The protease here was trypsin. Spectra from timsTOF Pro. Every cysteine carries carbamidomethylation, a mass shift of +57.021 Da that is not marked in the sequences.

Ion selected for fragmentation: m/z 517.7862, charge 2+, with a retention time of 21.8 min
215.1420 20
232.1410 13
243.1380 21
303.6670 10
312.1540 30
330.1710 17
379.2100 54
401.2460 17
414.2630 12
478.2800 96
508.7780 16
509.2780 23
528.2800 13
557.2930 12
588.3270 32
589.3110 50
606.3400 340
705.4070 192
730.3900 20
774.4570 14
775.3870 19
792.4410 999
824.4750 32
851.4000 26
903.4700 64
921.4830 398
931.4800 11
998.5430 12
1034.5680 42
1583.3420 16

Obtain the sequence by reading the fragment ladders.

At charge 2+, a precursor m/z of 517.7862 gives a neutral mass of 1033.558 Da.

Beginning at water plus a proton (19.018), read the y ions from the C-terminus:
y2 232.1410: +213.1232 = possibly G + R, or N + V (order not shown)
y3 379.2100: +147.0690 = F
y4 478.2800: +99.0700 = V
y5 606.3400: +128.0600 = Q
y6 705.4070: +99.0670 = V
y7 792.4410: +87.0340 = S
y8 921.4830: +129.0420 = E
Spacing between the final y ion and MH+: 113.08 = L/I

b series, N-terminal end first, starting from the mass of a proton (1.007):
b2 243.1380: +242.1307 = possibly E + L/I, or K + N (order not shown)
b3 330.1710: +87.0330 = S
b5 557.2930: +227.1220 = possibly A + R, or L/I + N, or Q + V (order not shown)

Result: LESVQVF{213.1232}, incomplete where a mass is shown. L stands for leucine or isoleucine, which have the same mass.

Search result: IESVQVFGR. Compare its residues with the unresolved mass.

Gap 213.1232 -> GR (213.123)
The whole peptide comes to 1033.556 Da, against 1033.558 measured.

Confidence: confident
Interpreted peaks:
ion	m/z
a2	215.1420
y2	232.1410
b2	243.1380
b3-H2O	312.1540
b3	330.1710
y3	379.2100
y4	478.2800
prec-H2O^2	508.7780
prec-NH3^2	509.2780
b5	557.2930
y5-NH3	589.3110
y5	606.3400
y6	705.4070
y7	792.4410
y8-H2O	903.4700
y8	921.4830
prec	1034.5680